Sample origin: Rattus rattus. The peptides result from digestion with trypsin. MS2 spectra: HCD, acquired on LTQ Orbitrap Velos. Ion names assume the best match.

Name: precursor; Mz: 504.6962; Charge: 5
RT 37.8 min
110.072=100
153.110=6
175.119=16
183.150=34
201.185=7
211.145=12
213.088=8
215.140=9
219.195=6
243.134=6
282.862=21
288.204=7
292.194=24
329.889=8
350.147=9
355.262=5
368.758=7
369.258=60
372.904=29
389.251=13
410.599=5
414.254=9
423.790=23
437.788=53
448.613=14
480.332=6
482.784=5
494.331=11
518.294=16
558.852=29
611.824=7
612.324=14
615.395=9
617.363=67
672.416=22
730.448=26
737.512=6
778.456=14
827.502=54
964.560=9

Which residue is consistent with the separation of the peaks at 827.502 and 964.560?
Gap 137.058: histidine (H), residue mass 137.059.

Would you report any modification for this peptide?
Yes - an iTRAQ 8-plex tag on the N-terminus and an iTRAQ 8-plex tag on K1.

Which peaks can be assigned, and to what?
[(175.119, "y1 +R"), (288.204, "y2 +L"), (389.251, "y3 +T"), (518.294, "y4 +E"), (617.363, "y5 +V"), (730.448, "y6 +I"), (827.502, "y7 +P"), (414.254, "y7 2+"), (964.560, "y8 +H"), (482.784, "y8 2+"), (737.512, "b1 +[iTRAQ8plex]-K[iTRAQ8plex]"), (369.258, "b1 2+"), (437.788, "b2 2+ +H"), (292.194, "b2 3+"), (494.331, "b3 2+ +L"), (329.889, "b3 3+"), (558.852, "b4 2+ +E"), (372.904, "b4 3+"), (615.395, "b5 2+ +I"), (410.599, "b5 3+"), (672.416, "b6 2+ +N"), (448.613, "b6 3+"), (778.456, "b8 2+ +PD"), (183.150, "int(PI-CO)"), (211.145, "int(PI)"), (213.088, "int(PD)"), (215.140, "int(TL)"), (243.134, "int(LE)"), (350.147, "int(PDH)"), (110.072, "imm. H")]

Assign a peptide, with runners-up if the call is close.
[iTRAQ8plex]-K[iTRAQ8plex]HLEINPDHPIVETLR
Posterior probability: 0.99

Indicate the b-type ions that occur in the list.
b1, b2, b3, b4, b5, b6 and b8.